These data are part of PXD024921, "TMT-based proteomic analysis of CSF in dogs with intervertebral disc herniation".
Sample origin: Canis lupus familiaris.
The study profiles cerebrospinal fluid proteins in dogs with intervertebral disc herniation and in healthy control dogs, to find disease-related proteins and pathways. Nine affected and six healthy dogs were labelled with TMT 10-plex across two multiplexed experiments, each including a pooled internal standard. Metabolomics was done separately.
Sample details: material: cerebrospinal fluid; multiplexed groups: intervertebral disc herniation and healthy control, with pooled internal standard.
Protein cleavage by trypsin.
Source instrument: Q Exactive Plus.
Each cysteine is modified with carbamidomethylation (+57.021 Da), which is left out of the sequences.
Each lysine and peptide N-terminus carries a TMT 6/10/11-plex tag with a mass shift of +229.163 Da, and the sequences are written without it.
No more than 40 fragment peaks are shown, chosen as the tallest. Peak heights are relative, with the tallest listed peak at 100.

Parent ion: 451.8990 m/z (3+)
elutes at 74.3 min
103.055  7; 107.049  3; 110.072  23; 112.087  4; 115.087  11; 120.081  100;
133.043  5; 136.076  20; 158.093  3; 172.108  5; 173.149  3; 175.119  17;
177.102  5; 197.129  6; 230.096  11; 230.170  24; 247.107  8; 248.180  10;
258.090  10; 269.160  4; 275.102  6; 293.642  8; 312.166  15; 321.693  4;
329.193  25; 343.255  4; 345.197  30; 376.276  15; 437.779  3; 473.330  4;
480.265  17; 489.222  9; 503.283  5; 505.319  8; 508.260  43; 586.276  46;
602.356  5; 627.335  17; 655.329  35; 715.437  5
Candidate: DYFIPCPGR
Conf.: very strong
Mods: only the fixed ones | Elemental formula: C59[13C]4H93N14[15N]O16S | Precursor error: +0.1 ppm | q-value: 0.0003 | Order not fixed by the main ion series: P7-G8
Assigned peaks:
ion	m/z
y(1) +R	175.12
y(3) +PG	329.19
y(4) +C	489.22
y(5) +P	586.28
y(5)²⁺	293.64
b(1) +D	345.20
b(2) +Y	508.26
b(3) +F	655.33
y(1)-NH3	158.09
y(3)-NH3	312.17
a(2)	480.27
a(3)	627.34
int PC-CO	230.10
int PC	258.09
imm(R-NH3)	112.09
imm(F)	120.08
imm(C(cam))	133.04
imm(Y)	136.08
whole tag	230.17